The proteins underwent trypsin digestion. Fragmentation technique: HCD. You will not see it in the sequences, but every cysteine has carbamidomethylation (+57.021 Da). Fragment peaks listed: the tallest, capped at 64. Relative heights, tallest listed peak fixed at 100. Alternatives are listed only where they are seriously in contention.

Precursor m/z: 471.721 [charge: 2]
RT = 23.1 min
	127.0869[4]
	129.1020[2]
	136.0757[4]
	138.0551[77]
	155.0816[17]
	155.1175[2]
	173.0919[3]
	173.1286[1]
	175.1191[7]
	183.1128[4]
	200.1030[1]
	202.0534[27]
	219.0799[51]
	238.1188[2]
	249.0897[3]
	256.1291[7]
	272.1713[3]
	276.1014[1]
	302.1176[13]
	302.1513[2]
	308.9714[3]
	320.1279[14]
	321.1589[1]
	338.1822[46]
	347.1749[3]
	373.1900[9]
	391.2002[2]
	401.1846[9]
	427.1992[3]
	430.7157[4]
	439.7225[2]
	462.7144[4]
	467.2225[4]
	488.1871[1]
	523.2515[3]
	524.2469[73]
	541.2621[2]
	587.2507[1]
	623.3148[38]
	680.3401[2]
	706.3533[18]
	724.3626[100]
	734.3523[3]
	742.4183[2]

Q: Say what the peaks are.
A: 175.1191 -> y1; 338.1822 -> y2; 467.2225 -> y3; 524.2469 -> y4; 623.3148 -> y5; 724.3626 -> y6; 219.0799 -> b2; 320.1279 -> b3; 321.1589 -> y2-NH3; 706.3533 -> y6-H2O; 427.1992 -> y7-H2O++; 155.0816 -> b2-CH4SO; 256.1291 -> b3-CH4SO; 302.1176 -> b3-H2O; 401.1846 -> b4-H2O; 541.2621 -> b6-CH4SO; 587.2507 -> b6-H2O; 439.7225 -> parent-CH4SO++; 462.7144 -> parent-H2O++; 249.0897 -> M(ox)T internal; 136.0757 -> imm(Y)

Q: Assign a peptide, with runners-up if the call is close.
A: AM(ox)TVGEYR
Confidence: confident, 99%

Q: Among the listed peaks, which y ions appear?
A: y1, y2, y3, y4, y5 and y6.

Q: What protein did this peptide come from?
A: Lysine-specific demethylase 4D (KDM4D, Q6B0I6), residues 95 to 102 (shared; other genes: 1).

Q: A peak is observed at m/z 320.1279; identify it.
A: Assignment for m/z 320.1279: b3, i.e. the first 3 residues (AMT), charge 1+.